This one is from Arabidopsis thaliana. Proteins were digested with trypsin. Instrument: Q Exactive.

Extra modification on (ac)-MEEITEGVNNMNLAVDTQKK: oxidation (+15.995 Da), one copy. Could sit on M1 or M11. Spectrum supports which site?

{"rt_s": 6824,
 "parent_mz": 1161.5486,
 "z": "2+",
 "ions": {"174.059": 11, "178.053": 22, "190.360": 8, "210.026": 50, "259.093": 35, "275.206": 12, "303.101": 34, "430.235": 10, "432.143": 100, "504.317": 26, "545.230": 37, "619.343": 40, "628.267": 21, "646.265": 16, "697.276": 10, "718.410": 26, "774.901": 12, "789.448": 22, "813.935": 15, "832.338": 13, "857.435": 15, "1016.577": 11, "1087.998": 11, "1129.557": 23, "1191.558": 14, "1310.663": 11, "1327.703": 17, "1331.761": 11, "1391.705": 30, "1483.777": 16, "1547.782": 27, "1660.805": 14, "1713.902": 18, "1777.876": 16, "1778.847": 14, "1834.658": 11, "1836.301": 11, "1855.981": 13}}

Answer: M11 ((ac)-MEEITEGVNNM(ox)NLAVDTQKK). The observation of b2 at 303.101, b3 at 432.143 and b4 at 545.230 is consistent with M11 and inconsistent with M1.

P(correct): 0.99
Identified fragments: 174.059 [b1]; 259.093 [internal EE]; 275.206 [y2]; 303.101 [b2]; 432.143 [b3]; 504.317 [y4]; 545.230 [b4]; 619.343 [y5]; 628.267 [b5-H2O]; 646.265 [b5]; 718.410 [y6]; 789.448 [y7]; 832.338 [b7]; 1016.577 [y9]; 1129.557 [prec-CH4SO^2]; 1327.703 [y12-CH4SO]; 1391.705 [y12]; 1547.782 [y14]; 1777.876 [y16]